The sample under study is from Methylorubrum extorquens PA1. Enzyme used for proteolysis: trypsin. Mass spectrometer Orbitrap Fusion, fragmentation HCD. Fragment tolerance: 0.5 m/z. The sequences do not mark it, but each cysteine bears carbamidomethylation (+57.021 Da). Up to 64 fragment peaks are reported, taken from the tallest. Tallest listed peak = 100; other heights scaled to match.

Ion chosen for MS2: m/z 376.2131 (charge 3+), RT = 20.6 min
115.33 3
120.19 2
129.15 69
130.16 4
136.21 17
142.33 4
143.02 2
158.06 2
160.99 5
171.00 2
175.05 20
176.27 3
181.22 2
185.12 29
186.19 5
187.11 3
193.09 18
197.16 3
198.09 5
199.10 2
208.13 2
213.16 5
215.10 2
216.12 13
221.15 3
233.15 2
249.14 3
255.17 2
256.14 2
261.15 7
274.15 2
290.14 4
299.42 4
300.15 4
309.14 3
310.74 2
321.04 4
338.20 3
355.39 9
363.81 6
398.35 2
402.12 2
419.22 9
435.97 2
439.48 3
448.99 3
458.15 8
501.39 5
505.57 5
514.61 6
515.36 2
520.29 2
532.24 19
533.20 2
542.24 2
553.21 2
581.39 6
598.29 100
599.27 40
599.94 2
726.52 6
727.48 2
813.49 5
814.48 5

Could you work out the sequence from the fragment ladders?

Converting the precursor at m/z 376.2131 (3+) to neutral mass gives 1125.617 Da.

From a start of water plus a proton (19.018), the y ions read from the C-terminal end:
y1 175.05: +156.03 = R
y2 338.20: +163.15 = Y
y3 501.39: +163.19 = Y
y4 598.29: +96.90 = P
y5 726.52: +128.23 = K/Q
y6 813.49: +86.97 = S
Step from the final y ion to the whole peptide (MH+): 313.13 = unidentified residues

These singly charged ions give only part of the sequence: {313.13}S(K/Q)PYYR.

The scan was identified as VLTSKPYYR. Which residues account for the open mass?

VLT accounts for the 313.13 gap (calc. 313.200).
The peptide's calculated mass is 1125.618 Da.

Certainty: 0.99
Fragment assignments: y1 (175.05); y2 (338.20); y3 (501.39); y4 (598.29); y5 (726.52); y5(2+) (363.81); y6 (813.49); b2 (213.16); y5-NH3(2+) (355.39); a2 (185.12); Imm-Y (136.21); y4 iso1 (599.27); y5 iso1 (727.48)